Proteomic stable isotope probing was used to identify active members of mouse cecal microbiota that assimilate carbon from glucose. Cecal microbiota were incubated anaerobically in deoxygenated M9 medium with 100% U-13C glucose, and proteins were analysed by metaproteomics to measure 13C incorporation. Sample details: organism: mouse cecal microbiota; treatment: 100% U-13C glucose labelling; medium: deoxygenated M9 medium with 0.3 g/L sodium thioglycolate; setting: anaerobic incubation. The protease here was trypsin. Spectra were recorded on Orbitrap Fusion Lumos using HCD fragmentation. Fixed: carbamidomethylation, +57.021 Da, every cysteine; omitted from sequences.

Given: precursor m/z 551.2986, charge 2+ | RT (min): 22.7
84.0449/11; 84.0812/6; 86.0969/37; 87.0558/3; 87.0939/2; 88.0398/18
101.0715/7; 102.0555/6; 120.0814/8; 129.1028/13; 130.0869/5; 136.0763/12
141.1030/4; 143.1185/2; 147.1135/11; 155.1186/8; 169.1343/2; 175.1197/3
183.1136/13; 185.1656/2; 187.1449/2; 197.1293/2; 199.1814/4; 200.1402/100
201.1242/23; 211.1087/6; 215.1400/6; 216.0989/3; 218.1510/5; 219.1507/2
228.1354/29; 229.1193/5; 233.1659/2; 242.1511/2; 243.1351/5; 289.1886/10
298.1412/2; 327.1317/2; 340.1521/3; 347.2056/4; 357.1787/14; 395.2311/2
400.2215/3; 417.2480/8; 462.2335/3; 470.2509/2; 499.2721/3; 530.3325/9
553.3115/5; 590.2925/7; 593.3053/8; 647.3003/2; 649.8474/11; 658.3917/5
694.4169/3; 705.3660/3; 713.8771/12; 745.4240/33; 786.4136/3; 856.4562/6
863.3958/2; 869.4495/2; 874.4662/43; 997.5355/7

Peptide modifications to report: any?
No reportable modification.

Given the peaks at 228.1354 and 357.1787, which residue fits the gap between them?
The interval measures 129.0433 and matches glutamate (E), residue mass 129.0426.

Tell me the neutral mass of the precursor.
The value is 1100.583 Da, the product of (m/z − 1.00728) and 2.

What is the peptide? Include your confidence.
{"NLESQLQAAK": 0.99}

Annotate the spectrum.
200.1402 = a2; 874.4662 = y8; 86.0969 = immonium L/I; 745.4240 = y7; 228.1354 = b2; 201.1242 = y2-NH3; 357.1787 = b3; 129.1028 = y1-H2O; 84.0449 = immonium E-H2O; 147.1135 = y1; 289.1886 = y3; 530.3325 = y5; 417.2480 = y4; 101.0715 = immonium Q; 856.4562 = y8-H2O; 215.1400 = internal LE-CO; 102.0555 = immonium E; 211.1087 = b2-NH3; 84.0812 = immonium K-NH3; 218.1510 = y2; 130.0869 = y1-NH3; 243.1351 = internal LE; 658.3917 = y6; 340.1521 = b3-NH3; 87.0558 = a1; 216.0989 = internal SQ; 400.2215 = y4-NH3; 242.1511 = internal QL

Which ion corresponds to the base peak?
Ion: a2. m/z: 200.1402. Corresponds to the first 2 residues (NL), charge 1+, minus CO.

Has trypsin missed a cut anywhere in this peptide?
Missed cleavages: none.

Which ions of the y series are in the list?
y1, y2, y3, y4, y5, y6, y7 and y8.